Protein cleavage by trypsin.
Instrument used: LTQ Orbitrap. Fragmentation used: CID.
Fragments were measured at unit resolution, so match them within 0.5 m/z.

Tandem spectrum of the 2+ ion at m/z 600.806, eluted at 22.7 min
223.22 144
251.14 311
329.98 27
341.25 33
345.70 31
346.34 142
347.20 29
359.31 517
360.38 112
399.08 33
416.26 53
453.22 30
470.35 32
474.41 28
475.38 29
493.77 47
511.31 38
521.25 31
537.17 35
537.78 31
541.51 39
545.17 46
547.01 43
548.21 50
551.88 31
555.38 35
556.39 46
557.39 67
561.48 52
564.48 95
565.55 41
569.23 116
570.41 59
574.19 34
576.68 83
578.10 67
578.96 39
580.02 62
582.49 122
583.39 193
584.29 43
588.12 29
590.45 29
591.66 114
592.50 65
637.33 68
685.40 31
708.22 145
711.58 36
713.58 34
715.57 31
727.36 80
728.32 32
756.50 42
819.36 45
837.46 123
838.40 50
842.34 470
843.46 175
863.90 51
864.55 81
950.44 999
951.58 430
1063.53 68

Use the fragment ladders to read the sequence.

Precursor m/z 600.806 at 2+ works out to 1199.597 Da neutral mass.

y ions, from the C-terminus, starting at water plus a proton (19.018):
y ion 359.31: +340.29 = unidentified residues
y ion 637.33: +278.02 = possibly D + Y, or F + M, or M + M(+15.99) (order not shown)
y ion 708.22: +70.89 = A
y ion 837.46: +129.24 = E
y ion 950.44: +112.98 = L/I
y ion 1063.53: +113.09 = L/I
MH+ minus the last y ion: 137.07 = H

b ladder (N-terminus first), start = proton (1.007):
b2 251.14: +250.13 = possibly H + L/I, or S + Y (order not shown)
b ion 564.48: +313.34 = unidentified residues
b ion 727.36: +162.88 = Y
b ion 842.34: +114.98 = D
Delta mass, final b ion to full peptide (MH+ minus water): 340.25 = unidentified residues

The steps fix HLLEAYD<gap 340.29>, where a mass stands for residues that they leave open. L = Leu or Ile.

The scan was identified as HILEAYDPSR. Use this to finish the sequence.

340.29 Da is PSR, whose residues add up to 340.186.
Peptide mass: 1199.593 Da (calculated).

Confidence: firm, 99%
Labelled peaks: a2 (223.22); b2 (251.14); y3-H2O (341.25); b3-H2O or y6-NH3^2 (346.34); y3 (359.31); y3 M+1 (360.38); b5 (564.48); b5 M+1 (565.55); p-H2O^2 (591.66); y5 (637.33); y6 (708.22); b6 (727.36); b6 M+1 (728.32); y7-H2O (819.36); y7 (837.46); y7 M+1 (838.40); b7 (842.34); b7 M+1 (843.46); y8 (950.44); y8 M+1 (951.58); y9 (1063.53)